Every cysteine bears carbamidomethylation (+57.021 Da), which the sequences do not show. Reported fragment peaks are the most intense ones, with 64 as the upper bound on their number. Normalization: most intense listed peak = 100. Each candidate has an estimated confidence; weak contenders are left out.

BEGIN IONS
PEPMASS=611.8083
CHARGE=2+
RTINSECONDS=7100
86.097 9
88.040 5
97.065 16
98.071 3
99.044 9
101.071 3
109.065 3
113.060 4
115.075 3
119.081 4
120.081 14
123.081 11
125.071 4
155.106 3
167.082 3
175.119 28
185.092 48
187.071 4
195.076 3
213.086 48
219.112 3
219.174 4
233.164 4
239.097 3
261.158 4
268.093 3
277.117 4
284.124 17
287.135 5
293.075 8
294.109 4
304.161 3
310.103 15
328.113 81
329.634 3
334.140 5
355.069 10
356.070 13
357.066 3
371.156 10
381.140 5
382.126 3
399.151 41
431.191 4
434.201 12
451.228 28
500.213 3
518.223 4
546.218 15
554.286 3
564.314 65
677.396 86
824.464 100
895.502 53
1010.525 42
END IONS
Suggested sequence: DPDAFIIFER
Estimated probability: 99%
PTMs: none; Chemical formula: C57H83N13O17; Mass error: -0.8 ppm; Explained intensity: 86%; Cleavages seen: 8 of 9; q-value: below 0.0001; Organism: Chlamydomonas reinhardtii; Precursor neutral mass: 1221.602 Da; Order taken from the database: D1-P2
What each peak is:
ion	m/z
y6	824.46
y5	677.40
b3	328.11
y4	564.31
y7	895.50
b2	213.09
a2	185.09
y8	1010.53
b4	399.15
y1	175.12
y3	451.23
internal PDA	284.12
b3-H2O	310.10
b5	546.22
imm(F)	120.08
y3-NH3	434.20
a4	371.16
imm(L/I)	86.10
internal DAF	334.14
b4-H2O	381.14
a1	88.04
y2-NH3	287.14
internal FI-CO	233.16
internal FE	277.12
a5	518.22
internal PDAF	431.19
internal FI	261.16
internal DA	187.07
y2	304.16
b2-H2O	195.08
internal AF	219.11

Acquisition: The analysed material came from Chlamydomonas reinhardtii. Soluble secretome of mating Chlamydomonas reinhardtii gametes (plus and minus mixed) was analysed to find proteases and cleaved extracellular matrix proteins such as pherophorins. Proteins were fractionated by SDS-PAGE gel slices and identified by LC-MS/MS. Runs are replicate secretome preparations without a comparison between conditions. The sample: material: soluble secretome of mating gametes; extract: SDS-PAGE gel slice, tryptic digest. Protease used: trypsin. Mass spectrometer: Orbitrap Fusion.